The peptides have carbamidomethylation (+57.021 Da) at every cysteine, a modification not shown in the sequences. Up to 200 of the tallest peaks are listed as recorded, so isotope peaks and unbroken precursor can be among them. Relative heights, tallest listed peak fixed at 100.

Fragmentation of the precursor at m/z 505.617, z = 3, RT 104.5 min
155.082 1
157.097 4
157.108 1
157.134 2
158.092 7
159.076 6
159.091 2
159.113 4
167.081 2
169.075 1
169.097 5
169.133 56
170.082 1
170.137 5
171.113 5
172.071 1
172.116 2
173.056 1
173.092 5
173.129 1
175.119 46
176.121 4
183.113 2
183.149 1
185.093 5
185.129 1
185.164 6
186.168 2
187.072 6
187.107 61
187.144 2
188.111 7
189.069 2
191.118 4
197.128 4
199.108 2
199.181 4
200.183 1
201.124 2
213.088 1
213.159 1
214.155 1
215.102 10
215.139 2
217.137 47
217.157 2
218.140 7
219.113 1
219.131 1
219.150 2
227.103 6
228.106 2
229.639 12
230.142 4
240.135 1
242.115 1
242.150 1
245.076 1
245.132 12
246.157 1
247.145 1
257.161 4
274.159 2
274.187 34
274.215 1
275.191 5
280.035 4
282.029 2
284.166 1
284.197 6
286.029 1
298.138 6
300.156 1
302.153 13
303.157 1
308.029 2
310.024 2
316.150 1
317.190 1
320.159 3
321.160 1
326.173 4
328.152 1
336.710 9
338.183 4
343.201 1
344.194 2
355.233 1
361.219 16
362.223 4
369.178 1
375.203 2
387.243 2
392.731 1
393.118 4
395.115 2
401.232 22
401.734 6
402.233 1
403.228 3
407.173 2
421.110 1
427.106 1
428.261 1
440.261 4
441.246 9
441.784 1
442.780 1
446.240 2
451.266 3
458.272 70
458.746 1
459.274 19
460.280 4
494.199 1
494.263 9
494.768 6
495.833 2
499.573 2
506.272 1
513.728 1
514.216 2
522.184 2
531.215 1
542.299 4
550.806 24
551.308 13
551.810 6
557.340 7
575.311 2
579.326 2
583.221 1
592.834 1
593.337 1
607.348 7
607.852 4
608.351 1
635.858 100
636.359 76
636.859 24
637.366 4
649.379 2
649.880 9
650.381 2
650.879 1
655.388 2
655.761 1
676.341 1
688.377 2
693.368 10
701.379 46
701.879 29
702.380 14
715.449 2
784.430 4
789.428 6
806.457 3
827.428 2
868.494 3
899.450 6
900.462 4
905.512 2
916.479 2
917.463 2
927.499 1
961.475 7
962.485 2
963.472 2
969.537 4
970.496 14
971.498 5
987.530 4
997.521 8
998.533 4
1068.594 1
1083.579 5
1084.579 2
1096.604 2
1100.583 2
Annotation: 175.119 -> y1 +R, 274.187 -> y2 +V, 403.228 -> y3 +E, 336.710 -> y5^2 +LR, 401.232 -> y6^2 +E, 916.479 -> y7 +D, 458.746 -> y7^2, 494.263 -> y8^2 +A, 550.806 -> y9^2 +I, 607.348 -> y10^2 +I, 635.858 -> y11^2 +G, 701.379 -> y12^2 +M, 245.132 -> b2 +IM, 302.153 -> b3 +G, 157.108 -> y1-H2O, 158.092 -> y1-NH3, 257.161 -> y2-NH3, 542.299 -> y4-NH3, 655.388 -> y5-NH3, 784.430 -> y6-NH3, 899.450 -> y7-NH3, 970.496 -> y8-NH3, 1083.579 -> y9-NH3, 217.137 -> a2, 274.159 -> a3, 157.134 -> int IA-CO, 171.113 -> int GI, 185.129 -> int IA, 189.069 -> int MG, 245.076 -> int DE, 284.197 -> int GII, 300.156 -> int IAD, 355.233 -> int GIIA, 172.116 -> int GI 13C, 176.121 -> y1 13C, 218.140 -> a2 13C, 275.191 -> y2 13C, 303.157 -> b3 13C, 401.734 -> y6^2 13C, 402.233 -> y6^2 13C2, 494.768 -> y8^2 13C, 551.308 -> y9^2 13C, 551.810 -> y9^2 13C2, 607.852 -> y10^2 13C, 608.351 -> y10^2 13C2, 636.359 -> y11^2 13C, 636.859 -> y11^2 13C2, 637.366 -> y11^2 13C3, 701.879 -> y12^2 13C, 702.380 -> y12^2 13C2, 971.498 -> y8-NH3 13C, 1084.579 -> y9-NH3 13C
Best candidate: IMGIIADELREVR - secure, 99%
Modifications: none
Formula: C65H115N19O20S
Calculated monoisotopic mass: 1513.8286 Da
Bonds covered: 11 of 12
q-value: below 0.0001
Protein match: DNA gyrase subunit A (gyrA, Q5LRS4)
Taxon: Ruegeria pomeroyi
Observed mass: 1513.829 Da
Another precursor seems to contribute: DATPEVVLNQLYR, 3+, precursor 506.60. Ions: 187.072 -> b2, 338.183 -> y2, 451.266 -> y3, 514.216 -> b5, 579.326 -> y4, 693.368 -> y5

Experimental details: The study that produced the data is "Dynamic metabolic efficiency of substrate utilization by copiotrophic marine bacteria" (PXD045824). Species in the dataset: Alteromonas macleodii and Ruegeria pomeroyi DSS-3. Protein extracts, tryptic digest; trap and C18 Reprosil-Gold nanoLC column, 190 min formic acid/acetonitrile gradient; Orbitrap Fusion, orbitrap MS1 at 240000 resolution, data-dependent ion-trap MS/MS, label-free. Recorded for this sample: strain: DSS-3; material: cells; medium: acetate. Digestion enzyme: trypsin. Analysis was carried out on Orbitrap Fusion.